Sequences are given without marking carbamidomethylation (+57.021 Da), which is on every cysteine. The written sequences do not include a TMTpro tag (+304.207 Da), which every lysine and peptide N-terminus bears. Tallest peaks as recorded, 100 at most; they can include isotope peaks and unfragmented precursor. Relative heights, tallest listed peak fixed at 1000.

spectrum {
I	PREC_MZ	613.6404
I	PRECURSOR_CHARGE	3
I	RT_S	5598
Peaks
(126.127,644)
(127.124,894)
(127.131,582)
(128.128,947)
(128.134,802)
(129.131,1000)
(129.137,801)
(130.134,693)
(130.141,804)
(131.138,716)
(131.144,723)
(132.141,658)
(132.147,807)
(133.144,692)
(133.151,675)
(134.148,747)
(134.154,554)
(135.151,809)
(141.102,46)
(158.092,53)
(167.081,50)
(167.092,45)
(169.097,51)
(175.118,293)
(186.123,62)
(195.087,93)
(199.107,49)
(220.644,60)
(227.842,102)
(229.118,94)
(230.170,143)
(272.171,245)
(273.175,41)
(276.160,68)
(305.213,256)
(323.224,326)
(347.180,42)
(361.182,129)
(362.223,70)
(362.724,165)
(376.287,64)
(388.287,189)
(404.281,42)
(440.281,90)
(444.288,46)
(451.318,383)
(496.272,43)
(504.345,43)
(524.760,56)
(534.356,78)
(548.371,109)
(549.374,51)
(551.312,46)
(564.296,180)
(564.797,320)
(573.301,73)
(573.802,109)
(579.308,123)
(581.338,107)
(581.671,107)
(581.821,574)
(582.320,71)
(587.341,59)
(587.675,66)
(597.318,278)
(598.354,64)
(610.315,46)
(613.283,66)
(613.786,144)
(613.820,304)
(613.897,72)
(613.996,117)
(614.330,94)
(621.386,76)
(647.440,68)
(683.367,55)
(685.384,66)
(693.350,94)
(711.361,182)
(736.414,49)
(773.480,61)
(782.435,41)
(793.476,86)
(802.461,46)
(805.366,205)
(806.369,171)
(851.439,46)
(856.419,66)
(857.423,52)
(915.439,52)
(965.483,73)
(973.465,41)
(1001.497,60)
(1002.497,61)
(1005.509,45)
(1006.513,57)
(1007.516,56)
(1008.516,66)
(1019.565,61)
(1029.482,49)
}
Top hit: EYNVNDDSM[+15.9949]K, probability 99%
Chemical formula: C65[13C]14H125N15[15N]4O28S
Mass error: -1.1 ppm
Bond coverage: 7 of 9
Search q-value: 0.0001
Protein: Helicase-like transcription factor (HLTF, Q14527)
Taxon: Homo sapiens
Assigned peaks: 451.318: y1, 598.354: y2, 685.384: y3, 915.439: y5, 1029.482: y6, 597.318: b2, 711.361: b3, 534.356: y2-CH4SO, 621.386: y3-CH4SO, 736.414: y4-CH4SO, 851.439: y5-CH4SO, 965.483: y6-CH4SO, 579.308: b2-H2O, 693.350: b3-H2O, 683.367: a3, 305.213: intact tag, 126.127: tag reporter, 127.124: tag reporter, 127.131: tag reporter, 128.128: tag reporter, 128.134: tag reporter, 129.131: tag reporter, 129.137: tag reporter, 130.134: tag reporter, 130.141: tag reporter, 131.138: tag reporter, 131.144: tag reporter, 132.141: tag reporter, 132.147: tag reporter, 133.144: tag reporter, 133.151: tag reporter, 134.148: tag reporter, 134.154: tag reporter, 135.151: tag reporter

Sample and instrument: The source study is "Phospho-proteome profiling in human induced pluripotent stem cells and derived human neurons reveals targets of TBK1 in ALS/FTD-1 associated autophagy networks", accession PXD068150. In terms of species, the sample is from Homo sapiens. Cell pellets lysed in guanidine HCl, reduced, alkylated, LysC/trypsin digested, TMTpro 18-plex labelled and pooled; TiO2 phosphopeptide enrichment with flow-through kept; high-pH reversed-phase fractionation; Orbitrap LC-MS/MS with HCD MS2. The sample: method: TMTpro 18-plex, Orbitrap HCD MS2. The digest was prepared with trypsin. Which fragmentation method? HCD.